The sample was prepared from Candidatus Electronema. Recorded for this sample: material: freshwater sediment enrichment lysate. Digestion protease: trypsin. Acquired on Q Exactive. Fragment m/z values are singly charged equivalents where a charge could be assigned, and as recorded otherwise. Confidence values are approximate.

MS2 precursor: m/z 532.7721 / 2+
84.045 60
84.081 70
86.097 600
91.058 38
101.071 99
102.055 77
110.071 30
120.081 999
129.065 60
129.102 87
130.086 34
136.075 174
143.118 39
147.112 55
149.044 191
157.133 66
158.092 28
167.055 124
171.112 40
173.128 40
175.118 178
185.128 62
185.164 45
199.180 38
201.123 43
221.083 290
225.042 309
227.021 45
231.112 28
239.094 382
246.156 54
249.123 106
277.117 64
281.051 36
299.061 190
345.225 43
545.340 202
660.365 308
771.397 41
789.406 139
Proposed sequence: GAFEDSIVAR
Chance of being right: 99%
PTMs: none; Chemical formula: C46H73N13O16; Calculated monoisotopic mass: 1063.5298 Da; Precursor mass error: -0.2 ppm; Share of listed intensity explained: 58%; Protein match: CO-methylating acetyl-CoA synthase corrinoid iron-sulfur protein large subunit (CDV28_10182, A0A521G584); Location: 239-248; Precursor neutral mass: 1063.530 Da; Residues the ladder does not order: G1-A2, S6-I7
Assigned peaks:
* 84.045 = imm. E-H2O
* 86.097 = imm. L/I
* 101.071 = a2
* 102.055 = imm. E
* 120.081 = imm. F
* 129.065 = b2
* 143.118 = int. VA-CO
* 158.092 = y1-NH3
* 171.112 = int. VA
* 173.128 = int. SI-CO
* 175.118 = y1
* 201.123 = int. SI
* 246.156 = y2
* 249.123 = int. FE-CO
* 277.117 = int. FE
* 345.225 = y3
* 545.340 = y5
* 660.365 = y6
* 771.397 = y7-H2O
* 789.406 = y7